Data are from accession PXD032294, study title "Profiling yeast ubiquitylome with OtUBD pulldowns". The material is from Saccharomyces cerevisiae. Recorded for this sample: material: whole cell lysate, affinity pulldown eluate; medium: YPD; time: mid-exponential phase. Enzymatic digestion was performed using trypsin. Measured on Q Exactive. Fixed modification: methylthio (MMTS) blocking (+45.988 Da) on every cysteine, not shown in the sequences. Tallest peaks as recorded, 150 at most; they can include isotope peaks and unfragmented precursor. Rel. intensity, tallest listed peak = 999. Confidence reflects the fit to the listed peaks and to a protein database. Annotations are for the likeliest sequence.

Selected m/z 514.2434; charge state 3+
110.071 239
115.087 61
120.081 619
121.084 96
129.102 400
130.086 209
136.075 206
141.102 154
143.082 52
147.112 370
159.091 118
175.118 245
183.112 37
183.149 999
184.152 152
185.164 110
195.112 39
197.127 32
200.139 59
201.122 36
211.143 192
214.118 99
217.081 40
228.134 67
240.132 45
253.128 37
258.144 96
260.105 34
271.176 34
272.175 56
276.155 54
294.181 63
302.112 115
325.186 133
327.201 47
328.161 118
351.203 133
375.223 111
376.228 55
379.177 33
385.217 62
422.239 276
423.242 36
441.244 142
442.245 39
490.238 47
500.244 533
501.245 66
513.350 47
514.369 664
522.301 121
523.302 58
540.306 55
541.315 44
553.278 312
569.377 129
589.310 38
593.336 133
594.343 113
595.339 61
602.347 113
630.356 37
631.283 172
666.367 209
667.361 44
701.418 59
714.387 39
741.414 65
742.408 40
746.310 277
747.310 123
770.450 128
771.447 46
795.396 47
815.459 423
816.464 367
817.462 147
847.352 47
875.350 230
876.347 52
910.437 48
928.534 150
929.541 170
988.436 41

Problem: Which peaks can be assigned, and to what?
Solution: 147.112 y1 +K, 294.181 y2 +F, 351.203 y3 +G, 422.239 y4 +A, 553.278 y5 +M, 666.367 y6 +L, 795.396 y7 +E, 910.437 y8 +D, 385.217 b3 +RID, 500.244 b4 +D, 631.283 b5 +M, 746.310 b6 +D, 875.350 b7 +E, 988.436 b8 +L, 129.102 y1-H2O, 130.086 y1-NH3, 847.352 a7, 260.105 internal MAG, 120.081 immonium F, 121.084 immonium F isotope, 423.242 y4 isotope, 501.245 b4 isotope, 747.310 b6 isotope, 876.347 b7 isotope

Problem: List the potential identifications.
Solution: {"RIDDMDELMAGFK": 0.99}

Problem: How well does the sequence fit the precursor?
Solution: We calculate m/z 514.2427, so the error is +1.4 ppm.